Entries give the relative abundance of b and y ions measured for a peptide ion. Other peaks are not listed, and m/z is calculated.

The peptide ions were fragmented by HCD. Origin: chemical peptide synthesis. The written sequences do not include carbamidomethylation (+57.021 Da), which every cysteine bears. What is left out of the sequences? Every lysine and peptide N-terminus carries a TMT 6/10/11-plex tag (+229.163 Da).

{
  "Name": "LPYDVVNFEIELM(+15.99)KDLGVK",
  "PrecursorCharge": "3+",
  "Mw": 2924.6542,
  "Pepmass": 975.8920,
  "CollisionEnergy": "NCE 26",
  "mz": [343.254,1292.211,645.450,718.397,1104.639,376.276,1141.113,532.366,916.534,689.431,760.477,817.466,948.549,1005.571,1275.700,1055.105,559.371,810.494,1030.577,1117.734,1162.153,1243.684,1306.688,1548.815,475.344,632.889,753.952,875.015,1083.600,1177.646,1197.655,1226.166,1264.770,603.370,1419.772,1506.897],
  "intensity": [100,100,32,28,28,22,22,12,12,10,10,10,10,10,10,8,6,6,6,6,6,6,6,6,4,4,4,4,4,4,4,4,4,2,2,2],
  "ann": ["b1","y18^2","y4","b4","y15^2","y1","b15^2","y3","b6","y8^2","y5","b5","y12^2","y13^2","b18^2","y14^2","y6^2","y10^2","b7","y6","y16^2","y17^2","b9","b11","y2","y7^2","y9^2","y11^2","b14^2","b8","b16^2","b17^2","y7","b3","b10","y9"]
}

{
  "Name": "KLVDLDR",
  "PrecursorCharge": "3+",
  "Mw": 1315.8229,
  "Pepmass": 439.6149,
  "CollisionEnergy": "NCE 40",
  "mz": [175.119,457.807,403.230,294.218,350.760,400.294,571.863,518.257,730.409,617.325,290.146,514.349,587.428,914.608],
  "intensity": [100,57,42,18,17,9,9,7,7,5,4,2,2,1],
  "ann": ["y1","b4^2","y3","b1^2","b2^2","b3^2","b6^2","y4","y6","y5","y2","b5^2","b1","b4"]
}

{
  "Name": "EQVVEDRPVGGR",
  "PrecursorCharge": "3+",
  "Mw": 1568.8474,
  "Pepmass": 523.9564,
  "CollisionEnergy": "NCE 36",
  "mz": [378.709,321.196,485.283,586.340,487.271,543.293,814.451,685.408,929.478,606.328,698.375,175.119,243.145,359.213,289.162,388.230,641.384,492.765,542.299,669.864],
  "intensity": [100,84,80,52,44,32,32,28,24,20,20,16,12,12,8,8,8,4,4,4],
  "ann": ["y7^2","y6^2","y5","b3","b2","b7^2","b5","b4","b6","y11^2","b11^2","y1","y5^2","b1","y3","y4","y6","y9^2","y10^2","b10^2"]
}

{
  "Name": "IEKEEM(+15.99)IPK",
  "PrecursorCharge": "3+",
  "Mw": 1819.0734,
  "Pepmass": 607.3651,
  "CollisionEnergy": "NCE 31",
  "mz": [473.328,544.324,674.383,617.841,674.899,479.802,739.420,343.254,376.276,472.297,415.281,733.448,237.168,862.491,991.533,1087.640,1234.675,958.597],
  "intensity": [100,49,45,39,35,28,17,15,14,12,9,9,6,5,2,2,2,1],
  "ann": ["y2","b5^2","b7^2","b6^2","y7^2","b4^2","y8^2","b1","y1","b2","b3^2","y4","y2^2","y5","y6","b5","b6","b4"]
}

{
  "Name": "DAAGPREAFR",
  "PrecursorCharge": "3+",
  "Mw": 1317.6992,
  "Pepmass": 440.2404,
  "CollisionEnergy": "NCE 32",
  "mz": [487.762,544.293,416.234,499.267,572.801,522.267,175.119,487.271,345.197,393.224,463.748,399.227,322.187,416.725,452.243,388.214],
  "intensity": [100,68,52,44,44,43,41,39,37,20,19,11,6,6,6,5],
  "ann": ["y9^2","b4","b2","b8^2","b9^2","y4","y1","b3","b1","y3","b7^2","b6^2","y2","y7^2","y8^2","y6^2"]
}

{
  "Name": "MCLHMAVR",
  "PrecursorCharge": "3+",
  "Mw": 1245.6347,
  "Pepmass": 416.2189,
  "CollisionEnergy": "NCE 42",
  "mz": [521.241,175.119,361.211,476.265,345.224,634.325,613.324,307.166,386.196,274.187],
  "intensity": [100,81,78,59,30,19,14,8,8,5],
  "ann": ["b2","y1","b1","y4","y3","b3","y5","y5^2","b4^2","y2"]
}

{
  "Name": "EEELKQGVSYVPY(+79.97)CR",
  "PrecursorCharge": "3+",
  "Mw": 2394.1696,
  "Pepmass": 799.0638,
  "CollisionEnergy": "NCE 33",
  "mz": [860.980,675.232,811.445,686.398,729.914,1024.396,175.119,608.353,636.864,774.300,544.324,1111.036,359.213,833.405,488.255,617.298,889.947,937.364,1180.486,954.468,1018.989,1031.021,335.150,338.120],
  "intensity": [100,74,62,58,38,28,26,26,25,23,22,21,11,11,10,10,10,10,10,6,6,5,4,3],
  "ann": ["b11^2","y4","b10^2","b8^2","b9^2","y7","y1","b6^2","b7^2","y5","b5^2","b14^2","b1","y11^2","b2","b3","y12^2","y6","y9","y13^2","y14^2","b13^2","y2","y4^2"]
}

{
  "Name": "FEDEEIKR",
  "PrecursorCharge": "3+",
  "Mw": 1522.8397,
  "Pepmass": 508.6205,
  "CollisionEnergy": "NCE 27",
  "mz": [452.277,621.308,387.755,323.234,675.371,750.351,175.119,509.790,879.393,506.281,574.311,377.239],
  "intensity": [100,38,23,13,12,8,7,7,7,4,2,1],
  "ann": ["y5^2","b3","y4^2","y3^2","b7^2","b4","y1","y6^2","b5","b2","y7^2","b1"]
}

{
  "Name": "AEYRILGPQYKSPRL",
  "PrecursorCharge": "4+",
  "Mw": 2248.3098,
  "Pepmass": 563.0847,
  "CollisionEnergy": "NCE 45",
  "mz": [430.250,516.806,375.211,301.207,637.875,593.313,629.361,694.417,385.256,472.288,609.364,565.332,607.363,431.753,488.295,496.808,654.712,560.837,710.893,622.361,650.377,132.102,750.959,862.498,415.276,975.582,992.609,1257.715,1274.742,288.203,829.546,374.227],
  "intensity": [100,63,51,49,49,23,22,21,16,14,13,12,12,9,8,8,8,6,6,5,5,4,4,4,3,3,3,3,3,2,2,1],
  "ann": ["b2","b7^2","b4^2","b1","y9^2","b3","b9^2","y10^2","y3","y4","y8^2","b8^2","y13^3","b5^2","b6^2","y6^2","b13^3","y7^2","b10^2","b12^3","y14^3","y1","y11^2","b5","y5^2","b6","y6","b9","y9","y2","y5","y7^3"]
}